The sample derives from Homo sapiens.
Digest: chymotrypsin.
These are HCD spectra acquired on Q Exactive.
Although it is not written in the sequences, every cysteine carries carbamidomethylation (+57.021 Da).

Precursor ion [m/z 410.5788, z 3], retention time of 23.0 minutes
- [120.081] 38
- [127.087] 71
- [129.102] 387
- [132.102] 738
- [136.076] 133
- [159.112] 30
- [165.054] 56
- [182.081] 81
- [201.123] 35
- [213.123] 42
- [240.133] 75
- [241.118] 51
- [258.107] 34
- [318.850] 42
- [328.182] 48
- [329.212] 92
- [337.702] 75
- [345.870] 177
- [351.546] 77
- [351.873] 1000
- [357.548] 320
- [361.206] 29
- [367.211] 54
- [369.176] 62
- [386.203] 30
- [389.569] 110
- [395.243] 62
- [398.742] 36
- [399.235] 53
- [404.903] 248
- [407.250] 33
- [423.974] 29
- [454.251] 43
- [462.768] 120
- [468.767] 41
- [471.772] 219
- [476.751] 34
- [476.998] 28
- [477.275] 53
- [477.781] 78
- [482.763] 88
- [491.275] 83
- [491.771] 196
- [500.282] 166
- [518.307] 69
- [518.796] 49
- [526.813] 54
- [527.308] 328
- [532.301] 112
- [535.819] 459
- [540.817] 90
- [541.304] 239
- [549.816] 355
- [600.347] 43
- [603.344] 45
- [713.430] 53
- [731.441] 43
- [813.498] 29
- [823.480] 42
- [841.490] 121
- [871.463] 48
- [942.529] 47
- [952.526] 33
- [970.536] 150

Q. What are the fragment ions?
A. y1 (132.102), y5 (603.344), y6 (731.441), b3 (386.203), b8^2+ (500.282), b9^2+ (549.816), y6-18 (713.430), b2-18 (240.133), b2-17 (241.118), b3-17 (369.176), b8-18^2+ (491.275), b8-17^2+ (491.771), b9-18^2+ (540.817), b9-17^2+ (541.304), prec-17^3+ (404.903)

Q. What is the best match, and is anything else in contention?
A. KEQIKRESVL
Confidence: 99%
Lower-ranked matches: nothing close

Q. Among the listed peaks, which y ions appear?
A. y1, y5 and y6.

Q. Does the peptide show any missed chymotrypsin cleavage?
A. Missed sites: 0.

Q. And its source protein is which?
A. DBIRD complex subunit ZNF326 (ZNF326, Q5BKZ1), residues 438 to 447.

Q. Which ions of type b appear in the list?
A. b3, b8 and b9.